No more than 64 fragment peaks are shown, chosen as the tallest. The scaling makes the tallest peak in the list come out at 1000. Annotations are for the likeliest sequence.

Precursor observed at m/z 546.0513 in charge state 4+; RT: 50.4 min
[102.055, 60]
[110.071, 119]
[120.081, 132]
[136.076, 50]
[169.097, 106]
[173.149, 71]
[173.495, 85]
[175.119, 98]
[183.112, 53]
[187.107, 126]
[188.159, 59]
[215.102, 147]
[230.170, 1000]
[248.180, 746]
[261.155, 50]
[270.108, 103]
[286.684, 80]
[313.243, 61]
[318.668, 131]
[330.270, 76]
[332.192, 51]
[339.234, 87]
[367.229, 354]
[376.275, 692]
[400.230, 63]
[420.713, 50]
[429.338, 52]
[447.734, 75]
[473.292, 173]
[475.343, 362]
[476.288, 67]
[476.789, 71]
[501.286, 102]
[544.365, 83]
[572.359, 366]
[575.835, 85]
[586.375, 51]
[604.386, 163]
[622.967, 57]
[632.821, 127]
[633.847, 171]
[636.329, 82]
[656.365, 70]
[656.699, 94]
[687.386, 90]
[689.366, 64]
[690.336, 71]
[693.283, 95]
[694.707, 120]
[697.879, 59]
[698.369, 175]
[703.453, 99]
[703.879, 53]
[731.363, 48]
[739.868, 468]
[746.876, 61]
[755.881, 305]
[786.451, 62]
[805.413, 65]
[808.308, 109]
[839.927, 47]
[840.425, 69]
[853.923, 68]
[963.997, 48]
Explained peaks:
- 376.275: y1 +K(tmt)
- 475.343: y2 +V
- 604.386: y3 +E
- 703.453: y4 +V
- 633.847: y8++
- 698.369: y9++ +E
- 755.881: y10++ +D
- 805.413: y11++ +V
- 656.365: y12+++ +K(tmt)
- 694.707: y13+++ +D
- 215.102: b2 +VD
- 572.359: b3 +K(tmt)
- 286.684: b3++
- 786.451: b5 +VD
- 739.868: b10++
- 853.923: b12++ +VE
- 586.375: y3-H2O
- 689.366: y9-H2O++
- 746.876: y10-H2O++
- 187.107: a2
- 544.365: a3
- 473.292: internal DK(tmt)
- 687.386: internal DK(tmt)VD
- 102.055: imm E
- 136.076: imm Y
- 230.170: tag ion
- 656.699: y12+++ M+1
First choice: VDK(tmt)VDEERYDVEVK(tmt)
Match confidence: 0.99
Calculated mass: 2180.1731 Da
Error: +1.4 ppm
Explained intensity: 58%
Bonds covered: 10 of 13
Observed mass: 2180.176 Da

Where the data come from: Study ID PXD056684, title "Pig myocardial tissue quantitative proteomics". This sample is of Sus scrofa domesticus origin. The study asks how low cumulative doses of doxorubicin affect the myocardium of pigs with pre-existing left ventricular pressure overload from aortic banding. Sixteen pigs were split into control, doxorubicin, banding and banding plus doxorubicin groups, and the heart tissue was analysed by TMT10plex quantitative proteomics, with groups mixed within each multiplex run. Enzyme used for proteolysis: trypsin. Spectra from Orbitrap Fusion, fragmentation method HCD.